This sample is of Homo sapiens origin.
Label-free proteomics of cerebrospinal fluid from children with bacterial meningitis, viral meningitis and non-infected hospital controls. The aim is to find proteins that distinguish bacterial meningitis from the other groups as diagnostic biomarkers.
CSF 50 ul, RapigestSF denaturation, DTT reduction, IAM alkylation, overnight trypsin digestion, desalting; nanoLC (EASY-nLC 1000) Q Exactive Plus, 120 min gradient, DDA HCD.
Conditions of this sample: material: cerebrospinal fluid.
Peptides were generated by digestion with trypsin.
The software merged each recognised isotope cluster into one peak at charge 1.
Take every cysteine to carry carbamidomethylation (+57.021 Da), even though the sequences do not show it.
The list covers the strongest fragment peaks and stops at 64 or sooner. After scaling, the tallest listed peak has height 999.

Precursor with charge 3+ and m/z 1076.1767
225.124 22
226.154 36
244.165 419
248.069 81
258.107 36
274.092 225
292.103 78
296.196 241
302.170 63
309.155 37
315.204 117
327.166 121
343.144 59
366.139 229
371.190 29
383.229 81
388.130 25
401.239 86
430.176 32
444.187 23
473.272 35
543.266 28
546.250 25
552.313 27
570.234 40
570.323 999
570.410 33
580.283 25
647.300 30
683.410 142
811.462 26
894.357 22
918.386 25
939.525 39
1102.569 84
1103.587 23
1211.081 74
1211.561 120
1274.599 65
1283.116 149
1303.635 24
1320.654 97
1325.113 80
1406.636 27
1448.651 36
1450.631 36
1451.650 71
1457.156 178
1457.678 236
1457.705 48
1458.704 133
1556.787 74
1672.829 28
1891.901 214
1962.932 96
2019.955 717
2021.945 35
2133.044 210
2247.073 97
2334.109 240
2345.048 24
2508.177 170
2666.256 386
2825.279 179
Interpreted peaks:
* 244.165 = y(2) +PK
* 315.204 = y(3) +A
* 473.272 = y(5) +GT
* 570.323 = y(6) +P
* 683.410 = y(7) +L
* 811.462 = y(8) +Q
* 939.525 = y(9) +Q
* 1320.654 = y(11) +W(+31.99)Y
* 1457.705 = y(12) +H
* 1556.787 = y(13) +V
* 1891.901 = y(16) +GYD
* 1962.932 = y(17) +A
* 2019.955 = y(18) +G
* 2133.044 = y(19) +I
* 2247.073 = y(20) +N
* 2334.109 = y(21) +S
* 1211.081 = y(22) 2+ +S
* 2508.177 = y(23) +S
* 1283.116 = y(24) 2+ +G
* 2666.256 = y(25) +T
* 1457.156 = y(27) 2+ +SC
* 401.239 = b(4)
* 226.154 = y(2)-H2O
* 552.313 = y(6)-H2O
* 1303.635 = y(11)-NH3
* 1274.599 = y(24)-NH3 2+
* 1325.113 = y(25)-NH3 2+
* 1448.651 = y(27)-NH3 2+
* 296.196 = b(3)-H2O
* 383.229 = b(4)-H2O
* 543.266 = b(5)-H2O
* 248.069 = SC internal
* 302.170 = TIS internal
* 327.166 = PGTA internal
* 570.234 = DVHW(+31.99) internal
Best match: VTISCTGSSSNIGAGYDVHW(+31.99)YQQLPGTAPK 0.90
Chemical formula: C140H212N38O48S
Calculated mass: 3225.5037 Da
Precursor error: +1.4 ppm
Cleavages seen: 22 of 29
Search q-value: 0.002
Protein match: Immunoglobulin lambda variable 1-40 (IGLV1-40, P01703)
Protein positions: 37-66
Organism: Homo sapiens
Precursor neutral mass: 3225.508 Da